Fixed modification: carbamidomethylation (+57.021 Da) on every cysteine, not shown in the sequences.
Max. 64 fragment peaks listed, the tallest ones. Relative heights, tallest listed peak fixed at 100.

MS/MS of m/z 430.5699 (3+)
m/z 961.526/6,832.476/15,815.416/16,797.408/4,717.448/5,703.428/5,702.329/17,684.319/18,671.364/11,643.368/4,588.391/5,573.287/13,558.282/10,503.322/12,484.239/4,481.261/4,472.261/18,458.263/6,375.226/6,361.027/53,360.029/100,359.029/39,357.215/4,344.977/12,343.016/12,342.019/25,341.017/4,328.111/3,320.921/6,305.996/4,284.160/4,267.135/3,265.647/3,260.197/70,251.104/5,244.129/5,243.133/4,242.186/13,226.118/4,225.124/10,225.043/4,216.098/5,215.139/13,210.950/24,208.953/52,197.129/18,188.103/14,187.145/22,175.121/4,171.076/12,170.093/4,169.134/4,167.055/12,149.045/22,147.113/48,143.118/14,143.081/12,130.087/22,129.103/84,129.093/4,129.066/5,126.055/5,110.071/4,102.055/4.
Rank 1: NTLEDTLKDIK - 99%
Modifications: none
Precursor mass error: +0.3 ppm
Matched intensity: 35%
Bonds covered: 8 of 10
Measured neutral mass: 1288.688 Da
Stretches of unproven order: N1-T2, T6-L7
Peak assignments: Imm-E at 102.06; y1-H2O+ at 129.10; y1-NH3+ at 130.09; y1+ at 147.11; a2+ at 188.10; b2+ at 216.10; y2-H2O+ at 242.19; y2+ at 260.20; y3-H2O+ at 357.22; y3+ at 375.23; internal DTLK at 458.26; y8-H2O++ at 472.26; y8++ at 481.26; y4+ at 503.32; y6+ at 717.45; y7+ at 832.48; y8+ at 961.53

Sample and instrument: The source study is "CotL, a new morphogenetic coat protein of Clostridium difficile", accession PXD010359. The sample was sourced from Clostridioides difficile 630. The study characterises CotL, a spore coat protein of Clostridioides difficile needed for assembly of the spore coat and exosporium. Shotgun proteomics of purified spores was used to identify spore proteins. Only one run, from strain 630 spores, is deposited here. The sample: strain: 630; material: spores; extract: total spore proteins, urea 8 M. The sample was digested using trypsin. Instrument: Q Exactive HF; fragmentation: HCD.